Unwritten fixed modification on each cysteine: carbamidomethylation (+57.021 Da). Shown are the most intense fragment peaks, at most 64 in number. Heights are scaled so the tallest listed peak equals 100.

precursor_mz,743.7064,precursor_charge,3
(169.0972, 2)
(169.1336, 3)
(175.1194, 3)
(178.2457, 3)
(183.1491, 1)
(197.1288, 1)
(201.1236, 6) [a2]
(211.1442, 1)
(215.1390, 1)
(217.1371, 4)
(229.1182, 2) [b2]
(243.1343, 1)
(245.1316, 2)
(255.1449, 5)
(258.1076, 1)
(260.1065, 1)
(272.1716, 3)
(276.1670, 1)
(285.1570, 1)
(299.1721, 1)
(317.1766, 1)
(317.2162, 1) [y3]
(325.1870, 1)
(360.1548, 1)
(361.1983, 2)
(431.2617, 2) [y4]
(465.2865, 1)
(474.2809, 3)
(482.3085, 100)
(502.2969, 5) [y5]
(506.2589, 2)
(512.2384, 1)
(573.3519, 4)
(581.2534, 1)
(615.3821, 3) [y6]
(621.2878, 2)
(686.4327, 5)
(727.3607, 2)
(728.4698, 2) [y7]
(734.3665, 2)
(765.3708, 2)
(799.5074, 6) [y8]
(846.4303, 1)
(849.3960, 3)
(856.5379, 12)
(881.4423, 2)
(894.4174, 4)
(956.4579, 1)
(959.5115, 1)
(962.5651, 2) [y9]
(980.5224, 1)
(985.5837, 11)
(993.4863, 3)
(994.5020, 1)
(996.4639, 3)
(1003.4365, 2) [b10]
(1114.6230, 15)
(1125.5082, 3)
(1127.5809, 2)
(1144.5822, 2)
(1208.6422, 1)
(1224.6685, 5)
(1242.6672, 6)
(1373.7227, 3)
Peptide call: DLGGQSTTNEYTYAIIANLGK
Estimated probability: 90%
Alternatives: nothing close
Modifications: none
Elemental formula: C97H153N25O35
Calculated mass: 2228.0961 Da
Error: +0.6 ppm
Backbone bonds with an ion: 9 of 20
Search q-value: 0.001
Observed mass: 2228.097 Da
Further peaks fit a co-eluting peptide: APPEEQLEVLEFDLDTETR (3+), giving 169.0972 (b2), 175.1194 (y1), 276.1670 (y2), 506.2589 (y4), 621.2878 (y5), 734.3665 (y6), 849.3960 (y7), 894.4174 (b8), 993.4863 (b9), 996.4639 (y8), 1125.5082 (y9)

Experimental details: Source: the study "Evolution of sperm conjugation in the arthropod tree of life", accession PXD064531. The sample: organism: Cuerna striata; material: spermatostyles (pooled from several males); extract: SDS-PAGE gel slice, in-gel tryptic digest; fraction: gel slice 2. Digest: trypsin. The spectra were recorded on Orbitrap Fusion Lumos.